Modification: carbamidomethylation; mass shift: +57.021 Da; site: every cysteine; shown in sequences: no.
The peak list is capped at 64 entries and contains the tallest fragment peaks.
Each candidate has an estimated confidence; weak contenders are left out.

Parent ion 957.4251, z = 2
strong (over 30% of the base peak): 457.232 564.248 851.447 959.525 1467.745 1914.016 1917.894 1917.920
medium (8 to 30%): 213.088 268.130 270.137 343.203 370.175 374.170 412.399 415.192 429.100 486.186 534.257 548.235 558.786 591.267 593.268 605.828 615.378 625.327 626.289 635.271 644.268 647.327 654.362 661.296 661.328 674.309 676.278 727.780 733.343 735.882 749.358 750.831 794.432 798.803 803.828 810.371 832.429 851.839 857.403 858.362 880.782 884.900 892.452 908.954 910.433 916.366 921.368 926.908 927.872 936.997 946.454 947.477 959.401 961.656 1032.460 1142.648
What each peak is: [(268.130, "b(3)-H2O"), (415.192, "b(4)-H2O"), (534.257, "y(4)"), (564.248, "b(5)"), (591.267, "y(5)")]
Top hit: PSTFMNESGLCVGPMMR
Confidence: 0.50
Other contenders: PATFM(+15.99)NESGLCVGPMMR, probability 0.10; another sequence or form, probability 0.40
More than one peptide fits the precursor and some of the fragments.

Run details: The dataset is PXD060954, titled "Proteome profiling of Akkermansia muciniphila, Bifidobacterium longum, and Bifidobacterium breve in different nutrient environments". Species of origin: Akkermansia muciniphila ATCC BAA-835. The sample: strain: ATCC BAA-835; treatment: monoculture; medium: BHI base medium; material: cell pellet; time: 24 h. Cleavage enzyme: trypsin. Spectrometer: timsTOF Pro.